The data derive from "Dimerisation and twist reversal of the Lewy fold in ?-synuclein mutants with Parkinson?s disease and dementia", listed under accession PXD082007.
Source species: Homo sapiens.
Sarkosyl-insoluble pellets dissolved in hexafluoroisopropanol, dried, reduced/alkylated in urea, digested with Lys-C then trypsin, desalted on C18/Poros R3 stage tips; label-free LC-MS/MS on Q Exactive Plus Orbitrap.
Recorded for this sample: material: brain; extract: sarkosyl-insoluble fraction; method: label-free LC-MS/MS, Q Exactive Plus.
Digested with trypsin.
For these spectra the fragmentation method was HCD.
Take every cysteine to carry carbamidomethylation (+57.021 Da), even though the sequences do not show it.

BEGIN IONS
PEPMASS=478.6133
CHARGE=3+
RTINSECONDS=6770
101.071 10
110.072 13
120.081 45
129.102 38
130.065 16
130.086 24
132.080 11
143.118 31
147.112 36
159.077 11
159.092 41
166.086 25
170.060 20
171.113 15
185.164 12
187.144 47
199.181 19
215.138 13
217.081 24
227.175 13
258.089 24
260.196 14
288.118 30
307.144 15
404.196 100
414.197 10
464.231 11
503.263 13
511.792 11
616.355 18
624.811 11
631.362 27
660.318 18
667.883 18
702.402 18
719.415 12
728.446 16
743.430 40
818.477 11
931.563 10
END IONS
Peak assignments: 147.112 is y1, 307.144 is y2, 404.196 is y3, 503.263 is y4, 616.355 is y5, 511.792 is y9^2, 667.883 is y12^2, 171.113 is b2, 719.415 is b7, 818.477 is b8, 931.563 is b9, 129.102 is y1-18, 130.086 is y1-17, 702.402 is b7-17, 143.118 is a2, 101.071 is imm Q, 110.072 is imm H
Suggested sequence: VAQIHGIVLVPCK (99%)
Modified residues: only the fixed ones
Formula: C65H112N18O16S
Share of listed intensity explained: 44%
Source protein: Ankyrin repeat domain-containing protein 27 (ANKRD27, Q96NW4)
Residues: 28-40
Protein's organism: Homo sapiens
Precursor neutral mass: 1432.818 Da
Order not shown by the fragments: Q3-I4, H5-I7